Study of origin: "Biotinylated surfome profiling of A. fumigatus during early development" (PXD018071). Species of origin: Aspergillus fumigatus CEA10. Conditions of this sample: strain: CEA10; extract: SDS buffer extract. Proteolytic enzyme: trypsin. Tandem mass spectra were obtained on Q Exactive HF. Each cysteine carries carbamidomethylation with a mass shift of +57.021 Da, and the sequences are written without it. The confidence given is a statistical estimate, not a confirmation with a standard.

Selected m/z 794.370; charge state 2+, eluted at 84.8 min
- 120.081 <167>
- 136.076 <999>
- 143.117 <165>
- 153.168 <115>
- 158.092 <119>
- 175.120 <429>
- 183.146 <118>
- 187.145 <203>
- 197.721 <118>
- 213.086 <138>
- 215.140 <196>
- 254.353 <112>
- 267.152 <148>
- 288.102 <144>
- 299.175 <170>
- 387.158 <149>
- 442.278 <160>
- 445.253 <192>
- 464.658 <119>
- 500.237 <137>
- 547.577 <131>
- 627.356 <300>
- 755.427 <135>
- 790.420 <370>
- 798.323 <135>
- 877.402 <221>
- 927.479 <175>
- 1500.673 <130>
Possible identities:
1. [-17.0265]-QWYEAHYGQPIGR 0.90
Protein: 40S ribosomal protein S8 (RPS8A, A0A229W632); Protein positions: 111-123; Species: Aspergillus fumigatus; Neutral mass: 1586.725 Da; Residues the ladder does not order: Q1-A5, G8-Q9, P10-G12
Peak identities:
136.076	Imm-Y
175.120	y1
790.420	y7
627.356	y6
927.479	y8
442.278	y4
798.323	b6
158.092	y1-NH3